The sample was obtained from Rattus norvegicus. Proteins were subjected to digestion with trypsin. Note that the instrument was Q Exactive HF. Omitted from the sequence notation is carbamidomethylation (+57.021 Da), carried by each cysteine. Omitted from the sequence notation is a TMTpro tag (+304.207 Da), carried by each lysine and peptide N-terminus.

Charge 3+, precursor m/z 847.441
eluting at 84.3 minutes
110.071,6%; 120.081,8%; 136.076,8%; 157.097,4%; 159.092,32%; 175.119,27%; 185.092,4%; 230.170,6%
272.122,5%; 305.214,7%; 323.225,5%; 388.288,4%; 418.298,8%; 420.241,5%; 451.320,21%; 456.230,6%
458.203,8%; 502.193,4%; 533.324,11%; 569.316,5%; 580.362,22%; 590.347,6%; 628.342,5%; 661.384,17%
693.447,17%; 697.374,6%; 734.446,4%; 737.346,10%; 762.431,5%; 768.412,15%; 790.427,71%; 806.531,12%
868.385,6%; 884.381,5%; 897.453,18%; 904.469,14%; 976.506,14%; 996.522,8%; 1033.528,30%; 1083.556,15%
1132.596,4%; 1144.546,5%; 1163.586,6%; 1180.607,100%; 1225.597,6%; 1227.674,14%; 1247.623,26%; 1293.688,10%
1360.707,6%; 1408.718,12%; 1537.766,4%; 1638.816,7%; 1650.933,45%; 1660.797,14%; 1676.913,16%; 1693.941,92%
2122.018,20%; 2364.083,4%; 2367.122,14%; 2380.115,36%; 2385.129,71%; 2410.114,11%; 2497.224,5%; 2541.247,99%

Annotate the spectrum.
175.119  y(1) +R
456.230  y(4) +GSH
569.316  y(5) +L
697.374  y(6) +Q
768.412  y(7) +A
897.453  y(8) +E
996.522  y(9) +V
1083.556  y(10) +S
1180.607  y(11) +P
1293.688  y(12) +L
1408.718  y(13) +D
418.298  b(1) +I
533.324  b(2) +D
590.347  b(3) +G
661.384  b(4) +A
790.427  b(5) +E
976.506  b(6) +W
1033.528  b(7) +G
1132.596  b(8) +V
1247.623  b(9) +D
1360.707  b(10) +L
1163.586  y(11)-NH3
762.431  a(5)
157.097  internal GV
185.092  internal PS
272.122  internal GVD
458.203  internal WGVD
110.071  H immonium
159.092  W immonium
305.214  tag ion

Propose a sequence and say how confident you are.
IDGAEWGVDLPSVEAQLGSHR
Match probability: 99%